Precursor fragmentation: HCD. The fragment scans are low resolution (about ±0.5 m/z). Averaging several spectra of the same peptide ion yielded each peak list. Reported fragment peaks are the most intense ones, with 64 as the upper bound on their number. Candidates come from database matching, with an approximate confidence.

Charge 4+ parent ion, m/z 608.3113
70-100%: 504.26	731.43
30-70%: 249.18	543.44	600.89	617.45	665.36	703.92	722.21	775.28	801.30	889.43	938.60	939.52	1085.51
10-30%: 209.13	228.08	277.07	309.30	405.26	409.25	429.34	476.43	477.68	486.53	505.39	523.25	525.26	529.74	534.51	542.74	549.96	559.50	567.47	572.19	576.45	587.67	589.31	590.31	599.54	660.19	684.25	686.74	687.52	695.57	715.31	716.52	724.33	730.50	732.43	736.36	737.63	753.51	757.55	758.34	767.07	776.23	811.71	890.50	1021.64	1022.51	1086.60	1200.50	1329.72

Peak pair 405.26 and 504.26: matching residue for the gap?
The gap amounts to 99.00; the matching residue is valine (V) at residue mass 99.07.

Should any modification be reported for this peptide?
Yes. Present: oxidation on M20.

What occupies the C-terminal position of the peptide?
Residue: lysine (K).

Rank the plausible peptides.
HAPVVLNVSALEDPVNWSAM[Oxidation]HK (99%)

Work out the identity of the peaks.
209.13 b2, 309.30 b6²⁺, 405.26 b4, 504.26 b5, 505.39 b5 iso1, 543.44 y9²⁺, 567.47 y15³⁺, 589.31 y5, 600.89 y10²⁺, 617.45 b6, 665.36 y11²⁺, 722.21 b14²⁺ or y12²⁺, 731.43 b7, 732.43 b7 iso1, 757.55 y13²⁺, 758.34 y6-NH3, 775.28 y6, 776.23 y6 iso1, 801.30 y14²⁺, 889.43 y7, 890.50 y7 iso1, 1085.51 y9, 1086.60 y9 iso1, 1200.50 y10, 1329.72 y11

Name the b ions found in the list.
b2, b4, b5, b6 and b7.

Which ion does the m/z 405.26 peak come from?
The identity of the m/z 405.26 peak is b4: the first 4 residues (HAPV), charge 1+.

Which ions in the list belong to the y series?
y5, y6, y7, y9, y10, y11, y13, y14 and y15.